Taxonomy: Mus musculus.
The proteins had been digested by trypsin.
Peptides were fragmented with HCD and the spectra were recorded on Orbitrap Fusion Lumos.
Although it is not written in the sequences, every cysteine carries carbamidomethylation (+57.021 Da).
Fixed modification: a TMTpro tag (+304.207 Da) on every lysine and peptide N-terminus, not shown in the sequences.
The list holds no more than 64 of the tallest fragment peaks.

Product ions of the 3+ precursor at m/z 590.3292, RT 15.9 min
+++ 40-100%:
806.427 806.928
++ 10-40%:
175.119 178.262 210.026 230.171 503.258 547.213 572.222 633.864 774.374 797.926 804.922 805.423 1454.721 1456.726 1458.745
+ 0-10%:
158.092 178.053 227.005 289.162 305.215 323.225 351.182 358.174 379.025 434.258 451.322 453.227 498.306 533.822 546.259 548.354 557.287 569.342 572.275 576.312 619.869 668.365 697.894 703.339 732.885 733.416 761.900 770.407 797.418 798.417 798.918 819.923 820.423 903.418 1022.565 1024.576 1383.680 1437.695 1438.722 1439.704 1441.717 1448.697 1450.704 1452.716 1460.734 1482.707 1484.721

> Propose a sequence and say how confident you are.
{"EKEAAEQAER": 0.99}

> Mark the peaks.
175.12: y1+ +R, 503.26: y4+ +QAE, 703.34: y6+ +AE, 774.37: y7+ +A, 903.42: y8+ +E, 668.37: y9++ +K, 434.26: b1+ +E, 498.31: b3++ +KE, 533.82: b4++ +A, 569.34: b5++ +A, 633.86: b6++ +E, 697.89: b7++ +Q, 733.42: b8++ +A, 797.93: b9++ +E, 158.09: y1-NH3+, 358.17: y3-NH3+, 305.22: intact tag